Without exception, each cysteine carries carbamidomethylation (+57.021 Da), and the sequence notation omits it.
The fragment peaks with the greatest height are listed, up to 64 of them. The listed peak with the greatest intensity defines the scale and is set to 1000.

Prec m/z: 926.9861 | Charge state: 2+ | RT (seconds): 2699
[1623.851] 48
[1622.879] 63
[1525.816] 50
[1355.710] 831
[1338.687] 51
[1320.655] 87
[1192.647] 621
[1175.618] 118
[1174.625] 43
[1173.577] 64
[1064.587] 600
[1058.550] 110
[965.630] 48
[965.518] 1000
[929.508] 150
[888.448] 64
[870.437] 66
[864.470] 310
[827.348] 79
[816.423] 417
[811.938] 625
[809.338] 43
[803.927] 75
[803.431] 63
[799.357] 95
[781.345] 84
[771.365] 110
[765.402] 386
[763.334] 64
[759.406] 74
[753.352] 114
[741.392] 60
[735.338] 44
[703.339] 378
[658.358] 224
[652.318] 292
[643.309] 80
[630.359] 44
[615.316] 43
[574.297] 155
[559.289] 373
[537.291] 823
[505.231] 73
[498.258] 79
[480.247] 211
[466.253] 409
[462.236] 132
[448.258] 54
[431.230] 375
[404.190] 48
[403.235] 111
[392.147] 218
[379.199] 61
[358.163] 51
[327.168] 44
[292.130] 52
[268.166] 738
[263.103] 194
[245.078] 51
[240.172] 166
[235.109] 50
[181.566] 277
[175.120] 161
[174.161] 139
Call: ETPK(+42.01)YQVTVIDAPGHR
ID confidence: 99%
Molecular formula: C82H129N23O26
Precursor error: +5.3 ppm
Cleavages seen: 12 of 15
Source protein: Elongation factor 1-alpha (TEF1, P02994)
Residues: 81-96
Neutral mass: 1851.958 Da
Cleavage: one end was not made by the enzyme
Marked peaks: 175.120 = y1, 466.253 = y4, 537.291 = y5, 652.318 = y6, 765.402 = y7, 864.470 = y8, 965.518 = y9, 1064.587 = y10, 1192.647 = y11, 1355.710 = y12, 1525.816 = y13, 1622.879 = y14, 811.938 = y14^2, 498.258 = b4, 888.448 = b7, 1174.625 = y11-H2O, 1175.618 = y11-NH3, 1338.687 = y12-NH3, 803.431 = y14-NH3^2, 480.247 = b4-H2O, 643.309 = b5-H2O, 771.365 = b6-H2O, 870.437 = b7-H2O, 240.172 = internal PK(+42.01)-CO, 268.166 = internal PK(+42.01), 292.130 = internal YQ, 431.230 = internal PK(+42.01)Y, 462.236 = internal K(+42.01)YQ, 559.289 = internal PK(+42.01)YQ, 658.358 = internal PK(+42.01)YQV, 759.406 = internal PK(+42.01)YQVT, 803.927 = y14-NH3^2 isotope

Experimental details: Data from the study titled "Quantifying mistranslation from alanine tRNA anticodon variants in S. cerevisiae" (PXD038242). Organism: Saccharomyces cerevisiae. Experimental condition: material: cells; medium: medium lacking leucine and uracil. The digesting enzyme was trypsin. Peptides were fragmented with HCD and the spectra were recorded on Orbitrap Eclipse.